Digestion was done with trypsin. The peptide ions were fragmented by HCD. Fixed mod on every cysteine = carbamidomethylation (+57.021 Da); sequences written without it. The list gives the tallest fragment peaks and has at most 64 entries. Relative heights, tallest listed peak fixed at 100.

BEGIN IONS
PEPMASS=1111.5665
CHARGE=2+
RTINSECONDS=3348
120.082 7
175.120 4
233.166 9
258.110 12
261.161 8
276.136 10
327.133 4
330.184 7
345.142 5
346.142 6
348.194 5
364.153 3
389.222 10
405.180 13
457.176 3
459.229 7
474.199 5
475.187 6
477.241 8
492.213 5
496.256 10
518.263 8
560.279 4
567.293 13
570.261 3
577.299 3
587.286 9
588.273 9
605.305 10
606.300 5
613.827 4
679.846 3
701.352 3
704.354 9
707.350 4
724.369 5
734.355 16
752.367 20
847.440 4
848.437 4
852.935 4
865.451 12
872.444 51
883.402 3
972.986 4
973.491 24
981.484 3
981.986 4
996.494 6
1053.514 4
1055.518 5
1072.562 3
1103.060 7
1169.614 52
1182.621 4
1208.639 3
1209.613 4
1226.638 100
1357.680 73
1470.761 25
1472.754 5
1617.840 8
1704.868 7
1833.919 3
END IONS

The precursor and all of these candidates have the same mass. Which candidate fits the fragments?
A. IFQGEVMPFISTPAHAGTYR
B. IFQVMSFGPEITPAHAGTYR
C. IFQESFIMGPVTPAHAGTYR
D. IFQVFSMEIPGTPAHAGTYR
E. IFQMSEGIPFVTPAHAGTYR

Best fit: C

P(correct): 99%
Assignments: 120.082: imm. F; 175.120: y1; 233.166: a2; 258.110: internal-QE; 261.161: b2; 276.136: internal-FQ; 327.133: internal-QES-H2O; 330.184: internal-SFI-H2O; 345.142: internal-QES; 346.142: internal-ESF-H2O; 348.194: internal-SFI; 364.153: internal-ESF; 389.222: b3; 405.180: internal-FQE; 477.241: internal-ESFI; 492.213: internal-FQES; 496.256: y4; 518.263: b4; 567.293: y5; 587.286: b5-H2O; 588.273: b5-NH3; 613.827: y12 2+; 704.354: y6; 724.369: a6; 734.355: b6-H2O; 752.367: b6; 847.440: b7-H2O; 848.437: b7-H2O isotope; 852.935: y16 2+; 865.451: b7; 872.444: y8; 973.491: y9; 981.484: y18 2+; 981.986: y18 2+ isotope; 996.494: b8; 1053.514: b9; 1072.562: y10; 1103.060: precursor-NH3 2+; 1169.614: y11; 1209.613: y12-NH3; 1226.638: y12; 1357.680: y13; 1470.761: y14; 1617.840: y15; 1704.868: y16; 1833.919: y17